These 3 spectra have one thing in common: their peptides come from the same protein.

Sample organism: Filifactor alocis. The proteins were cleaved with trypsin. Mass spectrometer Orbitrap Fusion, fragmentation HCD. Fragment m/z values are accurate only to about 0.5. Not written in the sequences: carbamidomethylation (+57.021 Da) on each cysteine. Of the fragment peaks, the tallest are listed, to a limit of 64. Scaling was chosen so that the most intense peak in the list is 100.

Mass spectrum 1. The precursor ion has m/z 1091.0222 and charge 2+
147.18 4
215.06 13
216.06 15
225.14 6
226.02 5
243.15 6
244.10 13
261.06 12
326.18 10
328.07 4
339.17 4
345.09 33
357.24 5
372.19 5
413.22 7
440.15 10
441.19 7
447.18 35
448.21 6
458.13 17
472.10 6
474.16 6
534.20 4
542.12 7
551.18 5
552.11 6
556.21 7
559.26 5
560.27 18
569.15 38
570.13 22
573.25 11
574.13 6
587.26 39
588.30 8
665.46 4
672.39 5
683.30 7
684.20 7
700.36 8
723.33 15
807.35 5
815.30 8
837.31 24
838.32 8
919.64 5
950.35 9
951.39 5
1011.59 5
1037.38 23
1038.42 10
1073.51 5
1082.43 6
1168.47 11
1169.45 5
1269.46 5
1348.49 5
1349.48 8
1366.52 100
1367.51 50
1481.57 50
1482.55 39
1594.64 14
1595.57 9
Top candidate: EITNEIDPTMSINYLGENK (confidence 0.99)
Peak identities:
| m/z | ion |
|---|---|
| 147.18 | y1 |
| 215.06 | a2 |
| 225.14 | b2-H2O |
| 244.10 | y2-NH3 |
| 261.06 | y2 |
| 326.18 | b3-H2O |
| 372.19 | y3-H2O |
| 440.15 | b4-H2O |
| 447.18 | y4 |
| 448.21 | y4 isotope |
| 458.13 | b4 |
| 542.12 | y5-H2O |
| 559.26 | a5 |
| 560.27 | y5 |
| 569.15 | b5-H2O |
| 587.26 | b5 |
| 588.30 | b5 isotope |
| 672.39 | a6 |
| 683.30 | b6-NH3 |
| 700.36 | b6 |
| 723.33 | y6 |
| 815.30 | b7 |
| 837.31 | y7 |
| 838.32 | y7 isotope |
| 919.64 | y16++ |
| 950.35 | y8 |
| 951.39 | y8 isotope |
| 1037.38 | y9 |
| 1038.42 | y9 isotope |
| 1168.47 | y10 |
| 1169.45 | y10 isotope |
| 1269.46 | y11 |
| 1348.49 | y12-H2O |
| 1349.48 | y12-NH3 |
| 1366.52 | y12 |
| 1367.51 | y12 isotope |
| 1481.57 | y13 |
| 1482.55 | y13 isotope |
| 1594.64 | y14 |
| 1595.57 | y14 isotope |

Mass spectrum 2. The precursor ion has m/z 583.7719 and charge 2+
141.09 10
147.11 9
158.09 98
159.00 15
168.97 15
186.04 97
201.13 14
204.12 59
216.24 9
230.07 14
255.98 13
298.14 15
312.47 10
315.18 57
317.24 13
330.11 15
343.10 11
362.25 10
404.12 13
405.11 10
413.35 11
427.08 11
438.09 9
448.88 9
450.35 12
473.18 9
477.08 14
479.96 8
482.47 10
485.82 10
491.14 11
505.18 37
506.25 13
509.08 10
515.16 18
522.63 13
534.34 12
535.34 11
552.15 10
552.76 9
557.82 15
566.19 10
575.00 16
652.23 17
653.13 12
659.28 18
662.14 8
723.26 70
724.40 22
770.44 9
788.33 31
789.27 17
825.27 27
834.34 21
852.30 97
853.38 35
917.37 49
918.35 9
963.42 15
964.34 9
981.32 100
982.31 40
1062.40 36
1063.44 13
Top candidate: NAEEAM(+15.99)TSIGK (confidence 0.99)
Peak identities:
| m/z | ion |
|---|---|
| 147.11 | y1 |
| 158.09 | a2 |
| 168.97 | b2-NH3 |
| 186.04 | b2 |
| 204.12 | y2 |
| 315.18 | b3 |
| 317.24 | y3 |
| 362.25 | y7++ |
| 404.12 | y4 |
| 427.08 | b4-NH3 |
| 491.14 | y9++ |
| 505.18 | y5 |
| 506.25 | y5 isotope |
| 515.16 | b5 |
| 575.00 | precursor-H2O++ |
| 652.23 | y6 |
| 662.14 | b6 |
| 723.26 | y7 |
| 724.40 | y7 isotope |
| 834.34 | y8-H2O |
| 852.30 | y8 |
| 853.38 | y8 isotope |
| 963.42 | b9 or y9-H2O |
| 981.32 | y9 |
| 982.31 | y9 isotope |

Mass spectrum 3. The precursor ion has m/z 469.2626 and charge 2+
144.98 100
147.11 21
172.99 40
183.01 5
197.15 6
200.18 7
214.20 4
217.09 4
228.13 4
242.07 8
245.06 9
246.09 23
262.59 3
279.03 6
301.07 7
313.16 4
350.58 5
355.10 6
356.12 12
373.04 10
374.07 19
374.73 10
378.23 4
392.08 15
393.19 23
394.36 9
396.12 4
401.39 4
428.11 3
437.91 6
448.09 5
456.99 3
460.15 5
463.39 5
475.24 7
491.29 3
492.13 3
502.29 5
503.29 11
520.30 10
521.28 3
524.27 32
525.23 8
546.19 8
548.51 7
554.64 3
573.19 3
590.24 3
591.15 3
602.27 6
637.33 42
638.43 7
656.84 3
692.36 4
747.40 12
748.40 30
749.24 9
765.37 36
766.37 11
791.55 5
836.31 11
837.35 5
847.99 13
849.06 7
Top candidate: TAQLMFVK (confidence 0.99)
Peak identities:
| m/z | ion |
|---|---|
| 144.98 | a2 |
| 147.11 | y1 |
| 172.99 | b2 |
| 228.13 | y2-H2O |
| 246.09 | y2 |
| 262.59 | y4++ |
| 301.07 | b3 |
| 393.19 | y3 |
| 396.12 | b4-H2O |
| 524.27 | y4 |
| 525.23 | y4 isotope |
| 637.33 | y5 |
| 638.43 | y5 isotope |
| 692.36 | b6 |
| 747.40 | y6-H2O |
| 748.40 | y6-NH3 |
| 749.24 | y6-NH3 isotope |
| 765.37 | y6 |
| 766.37 | y6 isotope |
| 836.31 | y7 |
| 837.35 | y7 isotope |

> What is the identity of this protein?
Multifunctional fusion protein (secD, E8RKA1).

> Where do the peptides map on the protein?
NAEEAMTSIGK (111-121), TAQLMFVK (122-129), EITNEIDPTMSINYLGENK (484-502).

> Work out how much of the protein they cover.
The peptides cover 38 of the 713 residues, i.e. 5%.